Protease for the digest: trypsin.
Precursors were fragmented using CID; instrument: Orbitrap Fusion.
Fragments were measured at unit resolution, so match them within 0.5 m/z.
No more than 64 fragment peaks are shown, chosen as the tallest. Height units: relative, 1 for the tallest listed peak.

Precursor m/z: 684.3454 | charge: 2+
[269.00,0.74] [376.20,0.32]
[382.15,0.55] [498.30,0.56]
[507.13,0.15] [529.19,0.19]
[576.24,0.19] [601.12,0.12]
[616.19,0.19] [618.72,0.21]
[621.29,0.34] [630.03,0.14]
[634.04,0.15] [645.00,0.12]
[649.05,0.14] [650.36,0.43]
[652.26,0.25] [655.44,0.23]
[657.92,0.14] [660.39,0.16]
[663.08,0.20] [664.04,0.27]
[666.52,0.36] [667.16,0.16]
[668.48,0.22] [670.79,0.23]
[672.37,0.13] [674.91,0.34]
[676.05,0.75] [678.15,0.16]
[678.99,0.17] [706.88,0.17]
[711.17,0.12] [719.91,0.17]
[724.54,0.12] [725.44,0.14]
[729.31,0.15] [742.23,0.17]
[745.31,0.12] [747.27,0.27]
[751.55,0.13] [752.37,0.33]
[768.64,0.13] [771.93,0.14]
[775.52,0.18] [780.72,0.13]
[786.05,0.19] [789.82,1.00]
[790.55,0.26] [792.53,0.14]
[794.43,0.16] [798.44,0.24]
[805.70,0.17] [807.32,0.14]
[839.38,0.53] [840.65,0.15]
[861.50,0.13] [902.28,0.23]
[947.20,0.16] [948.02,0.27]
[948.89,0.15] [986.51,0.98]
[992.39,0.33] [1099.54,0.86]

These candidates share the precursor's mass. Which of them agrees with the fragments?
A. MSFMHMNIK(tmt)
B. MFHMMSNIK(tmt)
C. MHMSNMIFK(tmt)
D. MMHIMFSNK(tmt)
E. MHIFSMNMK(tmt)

E = MHIFSMNMK(tmt). Matched b and y ions by option: 4 for A, 4 for B, 6 for C, 4 for D and 15 for E.

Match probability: 0.99
Ion assignments:
376.20	y(1)+
507.13	y(2)+
621.29	y(3)+
752.37	y(4)+
839.38	y(5)+
986.51	y(6)+
1099.54	y(7)+
269.00	b(2)+
382.15	b(3)+
529.19	b(4)+
616.19	b(5)+
747.27	b(6)+
992.39	b(8)+
729.31	b(6)-H2O+